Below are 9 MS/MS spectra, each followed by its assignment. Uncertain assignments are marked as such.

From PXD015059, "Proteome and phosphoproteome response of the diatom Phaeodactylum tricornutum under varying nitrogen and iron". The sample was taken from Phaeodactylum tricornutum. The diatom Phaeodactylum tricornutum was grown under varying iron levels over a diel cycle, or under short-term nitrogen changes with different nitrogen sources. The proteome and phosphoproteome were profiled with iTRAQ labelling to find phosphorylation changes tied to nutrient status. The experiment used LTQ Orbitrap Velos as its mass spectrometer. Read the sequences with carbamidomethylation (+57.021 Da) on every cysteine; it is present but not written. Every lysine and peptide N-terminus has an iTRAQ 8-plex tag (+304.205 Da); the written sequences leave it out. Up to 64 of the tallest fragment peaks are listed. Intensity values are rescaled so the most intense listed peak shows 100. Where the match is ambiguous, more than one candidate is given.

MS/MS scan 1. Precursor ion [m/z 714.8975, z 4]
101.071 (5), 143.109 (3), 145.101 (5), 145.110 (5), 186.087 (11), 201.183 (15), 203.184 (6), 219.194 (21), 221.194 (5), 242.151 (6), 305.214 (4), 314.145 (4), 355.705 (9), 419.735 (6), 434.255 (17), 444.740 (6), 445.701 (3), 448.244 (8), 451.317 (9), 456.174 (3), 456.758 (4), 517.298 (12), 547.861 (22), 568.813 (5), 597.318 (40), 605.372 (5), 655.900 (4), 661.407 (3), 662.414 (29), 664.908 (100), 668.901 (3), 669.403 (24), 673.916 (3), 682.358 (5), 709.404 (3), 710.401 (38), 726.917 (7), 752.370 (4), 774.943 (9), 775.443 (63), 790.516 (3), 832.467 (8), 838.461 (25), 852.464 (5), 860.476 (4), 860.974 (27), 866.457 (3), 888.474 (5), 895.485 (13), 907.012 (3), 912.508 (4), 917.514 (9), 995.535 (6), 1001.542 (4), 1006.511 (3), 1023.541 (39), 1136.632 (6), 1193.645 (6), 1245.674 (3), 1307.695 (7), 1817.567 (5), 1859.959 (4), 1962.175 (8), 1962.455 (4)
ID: EYLQGQIGNPDGADKPNK
Estimated probability: 99%
Peaks accounted for: imm(Q) at 101.071 | internal QG at 186.087 | internal LQ at 242.151 | whole tag at 305.214 | internal QGQ at 314.145 | b1+ at 434.255 | y1+ at 451.317 | internal PDGAD at 456.174 | y9+++ at 517.298 | y4++ at 547.861 | b2+ at 597.318 | y5++ at 605.372 | y3+ at 662.414 | y7++ at 669.403 | b3+ at 710.401 | y8++ at 726.917 | y9++ at 775.443 | y10++ at 832.467 | b4+ at 838.461 | y11-NH3++ at 852.464 | y11++ at 860.974 | internal PDGADK at 888.474 | b5+ at 895.485 | y12++ at 917.514 | a6+ at 995.535 | y14-NH3++ at 1001.542 | b6-NH3+ at 1006.511 | b6+ at 1023.541 | b7+ at 1136.632 | b8+ at 1193.645 | b9+ at 1307.695

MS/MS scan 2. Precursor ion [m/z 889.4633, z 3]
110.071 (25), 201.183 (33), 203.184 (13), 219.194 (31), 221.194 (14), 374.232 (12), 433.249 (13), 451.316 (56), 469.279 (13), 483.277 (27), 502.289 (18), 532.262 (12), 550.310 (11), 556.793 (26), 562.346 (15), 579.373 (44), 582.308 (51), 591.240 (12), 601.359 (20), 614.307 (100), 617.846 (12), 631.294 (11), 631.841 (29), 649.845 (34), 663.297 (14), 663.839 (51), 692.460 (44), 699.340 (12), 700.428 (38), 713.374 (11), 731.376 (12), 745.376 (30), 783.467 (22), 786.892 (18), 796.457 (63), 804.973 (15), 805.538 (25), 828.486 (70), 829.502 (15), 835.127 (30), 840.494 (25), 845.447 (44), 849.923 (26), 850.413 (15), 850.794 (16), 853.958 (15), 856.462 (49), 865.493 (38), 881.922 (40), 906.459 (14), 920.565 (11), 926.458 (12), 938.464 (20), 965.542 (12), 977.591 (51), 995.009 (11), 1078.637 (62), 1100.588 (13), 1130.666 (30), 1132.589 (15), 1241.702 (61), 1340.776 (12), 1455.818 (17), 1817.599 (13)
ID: S[Phospho]QVVQHM[Oxidation]DVYTGDLIQK with an M+1 precursor
Estimated probability: 99%
Peaks accounted for: imm(H) at 110.071 | y1+ at 451.316 | b6-H3PO4++ at 483.277 | b2-H3PO4+ at 502.289 | b6++ at 532.262 | b7-H3PO4++ at 556.793 | y2-NH3+ at 562.346 | y2+ at 579.373 | b3-H3PO4+ at 601.359 | b8-H3PO4++ at 614.307 | b8++ at 663.297 | b9-H3PO4++ at 663.839 | y3+ at 692.460 | b3+ at 699.340 | b4-H3PO4+ at 700.428 | b10-H3PO4++ at 745.376 | y4+ at 805.538 | b5-H3PO4+ at 828.486 | b5-H3PO4+ M+1 at 829.502 | precursor-H3PO4+++ at 856.462 | b13-H3PO4++ at 881.922 | y5+ at 920.565 | b5+ at 926.458 | b14-H3PO4++ at 938.464 | b6-H3PO4+ at 965.542 | y6+ at 977.591 | b15-H3PO4++ at 995.009 | y7+ at 1078.637 | y8+ at 1241.702 | y9+ at 1340.776 | y10+ at 1455.818

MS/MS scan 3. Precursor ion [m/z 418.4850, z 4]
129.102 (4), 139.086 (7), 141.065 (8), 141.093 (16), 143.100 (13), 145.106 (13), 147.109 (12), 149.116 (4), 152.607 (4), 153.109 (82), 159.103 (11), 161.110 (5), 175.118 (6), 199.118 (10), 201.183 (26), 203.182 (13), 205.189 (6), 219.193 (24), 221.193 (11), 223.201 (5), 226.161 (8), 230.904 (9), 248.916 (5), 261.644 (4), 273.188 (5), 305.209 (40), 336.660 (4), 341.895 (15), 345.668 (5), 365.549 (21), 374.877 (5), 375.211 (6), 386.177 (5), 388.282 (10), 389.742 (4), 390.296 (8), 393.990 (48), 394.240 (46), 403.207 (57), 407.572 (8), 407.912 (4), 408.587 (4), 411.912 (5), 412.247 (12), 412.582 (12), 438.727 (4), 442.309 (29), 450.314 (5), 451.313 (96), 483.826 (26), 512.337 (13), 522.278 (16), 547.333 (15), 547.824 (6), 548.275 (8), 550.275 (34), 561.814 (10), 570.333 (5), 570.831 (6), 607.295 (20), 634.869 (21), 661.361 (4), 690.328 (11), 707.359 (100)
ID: unknown

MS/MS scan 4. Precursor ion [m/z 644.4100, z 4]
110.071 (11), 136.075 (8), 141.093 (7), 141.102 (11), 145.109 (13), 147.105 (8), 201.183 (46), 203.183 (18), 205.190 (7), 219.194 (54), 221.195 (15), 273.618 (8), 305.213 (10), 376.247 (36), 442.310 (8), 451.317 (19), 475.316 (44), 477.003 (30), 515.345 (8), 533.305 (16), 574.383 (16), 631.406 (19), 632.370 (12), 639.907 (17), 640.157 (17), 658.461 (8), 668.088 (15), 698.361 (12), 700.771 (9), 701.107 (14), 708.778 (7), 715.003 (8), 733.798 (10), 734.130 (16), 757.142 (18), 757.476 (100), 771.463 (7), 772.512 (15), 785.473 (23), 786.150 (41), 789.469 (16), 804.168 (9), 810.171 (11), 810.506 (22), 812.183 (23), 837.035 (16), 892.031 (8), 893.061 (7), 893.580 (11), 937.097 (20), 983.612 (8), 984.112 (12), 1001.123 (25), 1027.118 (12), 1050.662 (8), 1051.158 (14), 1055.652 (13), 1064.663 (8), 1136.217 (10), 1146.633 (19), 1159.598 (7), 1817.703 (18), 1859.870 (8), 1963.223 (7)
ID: AVVGASLEDIKKK
Estimated probability: 99%
Peaks accounted for: whole tag at 305.213 | b1+ at 376.247 | y2++ at 442.310 | y1+ at 451.317 | b2+ at 475.316 | y4+++ at 477.003 | y5+++ at 515.345 | b3+ at 574.383 | b4+ at 631.406 | precursor-H2O++++ at 639.907 | precursor-NH3++++ at 640.157 | y3++ at 658.461 | y11+++ at 700.771 | y11+++ M+1 at 701.107 | b12+++ at 708.778 | y4++ at 715.003 | y12+++ at 733.798 | y12+++ M+1 at 734.130 | b6-H2O+ at 771.463 | y5++ at 772.512 | b6+ at 789.469 | y6++ at 837.035 | y7++ at 893.580 | y8++ at 937.097 | y10++ at 1001.123 | y11++ at 1050.662 | y11++ M+1 at 1051.158 | b9+ at 1146.633

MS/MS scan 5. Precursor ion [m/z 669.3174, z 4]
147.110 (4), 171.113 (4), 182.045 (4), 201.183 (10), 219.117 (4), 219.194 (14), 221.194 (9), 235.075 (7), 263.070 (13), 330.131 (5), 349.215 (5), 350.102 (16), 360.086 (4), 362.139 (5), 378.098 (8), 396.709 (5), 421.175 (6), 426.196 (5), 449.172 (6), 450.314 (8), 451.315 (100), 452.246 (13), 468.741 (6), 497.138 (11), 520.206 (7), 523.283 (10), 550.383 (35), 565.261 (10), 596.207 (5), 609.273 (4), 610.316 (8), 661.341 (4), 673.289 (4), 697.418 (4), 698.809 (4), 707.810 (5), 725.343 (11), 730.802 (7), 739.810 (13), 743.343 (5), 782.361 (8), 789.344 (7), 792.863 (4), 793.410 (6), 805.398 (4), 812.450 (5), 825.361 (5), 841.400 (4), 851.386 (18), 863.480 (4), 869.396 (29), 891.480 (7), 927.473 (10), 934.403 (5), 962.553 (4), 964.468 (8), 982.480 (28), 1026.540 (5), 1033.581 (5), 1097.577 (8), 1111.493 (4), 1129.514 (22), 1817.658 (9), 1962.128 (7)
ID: unidentified

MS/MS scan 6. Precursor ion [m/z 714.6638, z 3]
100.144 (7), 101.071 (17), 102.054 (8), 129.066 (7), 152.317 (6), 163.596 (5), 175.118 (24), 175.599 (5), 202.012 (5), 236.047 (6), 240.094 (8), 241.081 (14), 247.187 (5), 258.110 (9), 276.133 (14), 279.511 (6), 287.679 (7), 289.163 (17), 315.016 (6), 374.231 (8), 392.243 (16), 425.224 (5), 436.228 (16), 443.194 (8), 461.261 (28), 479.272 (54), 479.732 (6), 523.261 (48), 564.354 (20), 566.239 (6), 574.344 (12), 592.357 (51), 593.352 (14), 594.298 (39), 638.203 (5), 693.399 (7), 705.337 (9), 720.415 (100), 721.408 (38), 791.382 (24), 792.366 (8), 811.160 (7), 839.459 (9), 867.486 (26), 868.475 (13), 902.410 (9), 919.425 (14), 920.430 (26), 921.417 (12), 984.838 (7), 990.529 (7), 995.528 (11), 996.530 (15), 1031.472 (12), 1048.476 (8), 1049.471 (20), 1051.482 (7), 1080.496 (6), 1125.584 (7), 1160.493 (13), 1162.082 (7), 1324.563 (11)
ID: SSLQFQ[Deamidated]EQS[Phospho]QASFNR
Estimated probability: 65%
Close rivals: SSLQ[Deamidated]FQEQS[Phospho]QASFNR (prob. 15%); SSLQFQEQ[Deamidated]S[Phospho]QASFNR (prob. 5%); something else (prob. 15%)
Peaks accounted for, taking the likeliest candidate: imm(Q) at 101.071 | imm(E) at 102.054 | y1+ at 175.118 | internal EQ-H2O at 240.094 | internal EQ at 258.110 | internal QF at 276.133 | y2+ at 289.163 | b1+ at 392.243 | y3+ at 436.228 | b2-H2O+ at 461.261 | b2+ at 479.272 | y4+ at 523.261 | b3-H2O+ at 574.344 | b3+ at 592.357 | b3+ M+1 at 593.352 | y5+ at 594.298 | y6-NH3+ at 705.337 | b4+ at 720.415 | b4+ M+1 at 721.408 | y7-H3PO4+ at 791.382 | b5+ at 867.486 | b5+ M+1 at 868.475 | y8-H3PO4+ at 919.425 | b6+ at 996.530 | y9-H3PO4+ at 1048.476 | b7+ at 1125.584

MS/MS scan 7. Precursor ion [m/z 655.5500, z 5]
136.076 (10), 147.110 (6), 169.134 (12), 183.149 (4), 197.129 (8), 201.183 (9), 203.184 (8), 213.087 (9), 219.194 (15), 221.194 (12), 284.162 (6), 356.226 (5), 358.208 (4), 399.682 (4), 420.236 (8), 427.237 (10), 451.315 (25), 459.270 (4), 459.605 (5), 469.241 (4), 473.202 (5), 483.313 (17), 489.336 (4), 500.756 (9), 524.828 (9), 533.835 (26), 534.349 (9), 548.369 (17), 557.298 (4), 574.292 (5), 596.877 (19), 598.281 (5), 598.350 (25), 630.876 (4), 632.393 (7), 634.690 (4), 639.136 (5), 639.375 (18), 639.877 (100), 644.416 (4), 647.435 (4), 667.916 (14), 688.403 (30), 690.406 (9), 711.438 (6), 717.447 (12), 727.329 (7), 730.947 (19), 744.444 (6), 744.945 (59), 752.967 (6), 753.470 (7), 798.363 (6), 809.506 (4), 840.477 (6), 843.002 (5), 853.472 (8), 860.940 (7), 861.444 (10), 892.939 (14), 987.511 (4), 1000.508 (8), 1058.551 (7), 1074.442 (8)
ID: DIKTPDPIPVSGQEEAM[Oxidation]ELM[Oxidation]K with an M+1 precursor
Estimated probability: 85%
Close rivals: DIKTPDPIPVSGQ[Deamidated]EEAM[Oxidation]ELM[Oxidation]K (prob. 10%)
Deamidation and a 13C precursor both add about 1 Da.
Peaks accounted for, taking the likeliest candidate: internal PV-CO at 169.134 | internal PV at 197.129 | internal PD at 213.087 | internal PVS at 284.162 | y3++ at 356.226 | b1+ at 420.236 | y1+ at 451.315 | internal PVSGQ at 469.241 | b3++ at 483.313 | b4-H2O++ at 524.828 | b4++ at 533.835 | y2-CH4SO+ at 534.349 | internal PVSGQE at 598.281 | y2+ at 598.350 | b6-H2O++ at 630.876 | b6++ at 639.877 | y3-CH4SO+ at 647.435 | b7++ at 688.403 | y3+ at 711.438 | b8++ at 744.945 | y4+ at 840.477 | b10++ at 843.002 | y13-CH4SO++ at 860.940 | y13-CH4SO++ M+1 at 861.444 | y13++ at 892.939 | y5+ at 987.511 | y6+ at 1058.551

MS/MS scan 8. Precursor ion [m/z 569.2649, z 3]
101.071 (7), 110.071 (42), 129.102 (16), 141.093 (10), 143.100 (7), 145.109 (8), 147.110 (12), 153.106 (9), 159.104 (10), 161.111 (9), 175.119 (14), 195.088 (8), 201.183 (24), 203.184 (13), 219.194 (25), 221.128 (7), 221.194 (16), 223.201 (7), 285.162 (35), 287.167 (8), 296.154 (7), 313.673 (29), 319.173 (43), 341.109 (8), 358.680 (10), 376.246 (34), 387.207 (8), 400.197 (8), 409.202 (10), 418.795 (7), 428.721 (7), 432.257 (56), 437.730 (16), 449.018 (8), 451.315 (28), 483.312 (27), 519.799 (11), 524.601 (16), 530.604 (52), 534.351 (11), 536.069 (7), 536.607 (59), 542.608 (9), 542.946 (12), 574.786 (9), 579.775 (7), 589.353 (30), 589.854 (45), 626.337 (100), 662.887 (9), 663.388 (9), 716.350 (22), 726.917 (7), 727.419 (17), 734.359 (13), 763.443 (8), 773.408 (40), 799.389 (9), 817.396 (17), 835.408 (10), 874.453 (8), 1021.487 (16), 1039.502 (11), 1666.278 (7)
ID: AS[Phospho]SSDTFGHLSGR
Estimated probability: 55%
Close rivals: ASS[Phospho]SDTFGHLSGR (prob. 25%); ASSS[Phospho]DTFGHLSGR (prob. 20%)
Same sequence; the site is what is uncertain.
Peaks accounted for, taking the likeliest candidate: imm(H) at 110.071 | y1+ at 175.119 | internal GH at 195.088 | y5++ at 285.162 | y6++ at 313.673 | y3+ at 319.173 | b1+ at 376.246 | y7++ at 387.207 | y8-H2O++ at 428.721 | y4+ at 432.257 | y8++ at 437.730 | precursor-H3PO4+++ at 536.607 | y6+ at 626.337 | b5-H3PO4+ at 734.359 | y7+ at 773.408 | b6-H3PO4+ at 835.408 | y8+ at 874.453 | b8-H3PO4+ at 1039.502

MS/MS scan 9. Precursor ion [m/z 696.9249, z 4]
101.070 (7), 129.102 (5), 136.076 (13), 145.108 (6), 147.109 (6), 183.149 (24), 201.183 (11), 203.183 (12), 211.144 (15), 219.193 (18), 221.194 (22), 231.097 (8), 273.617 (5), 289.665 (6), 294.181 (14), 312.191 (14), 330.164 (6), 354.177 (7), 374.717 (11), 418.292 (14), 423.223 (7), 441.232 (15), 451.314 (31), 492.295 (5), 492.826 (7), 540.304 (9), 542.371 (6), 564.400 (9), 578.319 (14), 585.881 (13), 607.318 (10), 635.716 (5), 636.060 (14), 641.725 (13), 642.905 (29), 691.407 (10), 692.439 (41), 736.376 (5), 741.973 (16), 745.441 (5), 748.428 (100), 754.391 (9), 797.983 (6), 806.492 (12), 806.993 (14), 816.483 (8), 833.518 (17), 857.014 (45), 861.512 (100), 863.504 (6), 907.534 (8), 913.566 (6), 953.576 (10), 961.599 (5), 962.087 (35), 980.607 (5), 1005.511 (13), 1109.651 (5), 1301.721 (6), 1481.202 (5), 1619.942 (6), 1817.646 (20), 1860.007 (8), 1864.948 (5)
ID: LCLGIPLTEVVNSVTKK with an M+1 precursor
Estimated probability: 99%
Peaks accounted for: internal IP-CO at 183.149 | internal IP at 211.144 | internal TE at 231.097 | internal PLT-H2O at 294.181 | internal PLT at 312.191 | internal TEV at 330.164 | b1+ at 418.292 | internal PLTE at 441.232 | y1+ at 451.314 | y3++ at 492.826 | internal PLTEV at 540.304 | y4++ at 542.371 | b2+ at 578.319 | y5++ at 585.881 | y12+++ at 641.725 | y6++ at 642.905 | b3+ at 691.407 | y7++ at 692.439 | y8++ at 741.973 | b4+ at 748.428 | y9-NH3++ at 797.983 | y9++ at 806.492 | y9++ M+1 at 806.993 | a5+ at 833.518 | y10++ at 857.014 | b5+ at 861.512 | y11++ at 913.566 | y12-NH3++ at 953.576 | y12++ at 962.087 | b9+ at 1301.721